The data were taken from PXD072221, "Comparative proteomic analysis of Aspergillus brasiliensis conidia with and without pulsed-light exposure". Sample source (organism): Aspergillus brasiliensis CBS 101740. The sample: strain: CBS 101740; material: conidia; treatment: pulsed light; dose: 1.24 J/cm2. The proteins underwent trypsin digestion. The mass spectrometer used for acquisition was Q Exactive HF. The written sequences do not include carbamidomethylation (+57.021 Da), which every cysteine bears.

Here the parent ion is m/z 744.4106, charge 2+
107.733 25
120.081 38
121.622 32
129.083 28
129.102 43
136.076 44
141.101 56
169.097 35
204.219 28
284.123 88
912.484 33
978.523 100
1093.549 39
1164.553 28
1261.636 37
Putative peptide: LIPADPTFTSLANK, 60%
Observed mass: 1486.807 Da
Explained peaks:
imm(F)	120.081
y1-H2O	129.102
PAD internal	284.123
y9	978.523
y10	1093.549
y12	1261.636